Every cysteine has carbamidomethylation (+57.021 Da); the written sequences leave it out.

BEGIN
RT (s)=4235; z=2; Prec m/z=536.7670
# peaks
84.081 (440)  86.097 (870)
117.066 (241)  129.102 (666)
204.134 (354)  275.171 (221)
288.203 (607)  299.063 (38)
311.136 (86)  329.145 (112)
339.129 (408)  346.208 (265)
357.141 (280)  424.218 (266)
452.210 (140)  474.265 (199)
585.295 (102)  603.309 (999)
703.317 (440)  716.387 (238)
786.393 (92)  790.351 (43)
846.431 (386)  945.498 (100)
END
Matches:
- [-17.0265]-QTGSIEQAAGK | 99%
Modified residues: cyclisation to pyroglutamate on the N-terminus
Elemental formula: C44H73N13O18
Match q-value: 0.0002
Protein: Imelysin-like domain-containing protein (PP_0913, Q88PD7)
Protein's organism: Pseudomonas putida
Interpreted peaks:
y2	204.13
y3	275.17
y4	346.21
y5	474.27
y6	603.31
y7	716.39
b4	357.14
y1-H2O	129.10
y6-H2O	585.30
y8-NH3	786.39
b4-H2O	339.13
b5-H2O	452.21
a4	329.15
Imm-K-NH3	84.08
Imm-L/I	86.10

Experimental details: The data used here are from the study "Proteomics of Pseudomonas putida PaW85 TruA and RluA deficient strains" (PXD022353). Origin (species): Pseudomonas putida KT2440. Sample conditions: strain: PaW85 (KT2440 isogenic); material: whole cells; genotype: truA deletion; medium: M9 glucose + casamino acids; time: mid-log phase. Cleaved with trypsin. Acquired on LTQ Orbitrap XL.